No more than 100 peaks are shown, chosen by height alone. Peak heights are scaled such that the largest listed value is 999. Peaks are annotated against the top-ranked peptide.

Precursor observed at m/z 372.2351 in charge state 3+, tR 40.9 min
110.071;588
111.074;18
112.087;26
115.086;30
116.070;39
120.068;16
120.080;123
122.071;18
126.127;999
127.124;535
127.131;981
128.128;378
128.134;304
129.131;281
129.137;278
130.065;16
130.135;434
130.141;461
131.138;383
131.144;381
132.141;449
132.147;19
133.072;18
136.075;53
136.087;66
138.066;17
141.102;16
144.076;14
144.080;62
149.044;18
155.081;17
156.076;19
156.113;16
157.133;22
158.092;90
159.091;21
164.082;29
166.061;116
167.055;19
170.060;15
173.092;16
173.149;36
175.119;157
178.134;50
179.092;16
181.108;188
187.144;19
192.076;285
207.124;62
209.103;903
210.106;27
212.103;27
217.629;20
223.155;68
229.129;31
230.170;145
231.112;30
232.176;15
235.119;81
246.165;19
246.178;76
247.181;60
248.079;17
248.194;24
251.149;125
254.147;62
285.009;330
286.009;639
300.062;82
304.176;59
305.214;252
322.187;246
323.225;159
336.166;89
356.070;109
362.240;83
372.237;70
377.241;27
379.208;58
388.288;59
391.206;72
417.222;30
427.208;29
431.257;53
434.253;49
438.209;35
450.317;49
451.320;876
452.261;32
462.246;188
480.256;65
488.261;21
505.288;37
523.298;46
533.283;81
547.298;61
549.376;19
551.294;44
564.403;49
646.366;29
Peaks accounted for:
- 451.32: y1
- 564.40: y2
- 209.10: b2
- 322.19: b3
- 379.21: b4
- 480.26: b5
- 551.29: b6
- 304.18: b3-H2O
- 462.25: b5-H2O
- 533.28: b6-H2O
- 646.37: b7-H2O
- 181.11: a2
- 452.26: a5
- 523.30: a6
- 372.24: prec+++
- 155.08: int. TA-H2O
- 173.09: int. TA
- 223.16: int. HL-CO
- 251.15: int. HL
- 110.07: immonium H
- 305.21: tag ion
- 126.13: reporter ion
- 127.12: reporter ion
- 127.13: reporter ion
- 128.13: reporter ion
- 128.13: reporter ion
- 129.13: reporter ion
- 129.14: reporter ion
- 130.14: reporter ion
- 130.14: reporter ion
- 131.14: reporter ion
- 131.14: reporter ion
- 132.14: reporter ion
- 132.15: reporter ion
- 111.07: immonium H isotope
- 210.11: b2 isotope
Likeliest peptide: AHLGTALK(tmtpro) - high
Calculated monoisotopic mass: 1113.6831 Da
Mass error: +0.3 ppm
Explained intensity: 71%
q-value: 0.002
From protein: Small ribosomal subunit protein uS12 (Rps23, P62267)
Protein positions: 30-37
Order not fixed by the main ion series: A1-H2

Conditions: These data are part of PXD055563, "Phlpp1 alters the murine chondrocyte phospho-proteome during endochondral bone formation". The sample was obtained from Mus musculus. Sample details: material: chondrocytes; extract: total protein (unenriched); fraction: 05. Protease used: trypsin. Source instrument: Orbitrap Fusion Lumos.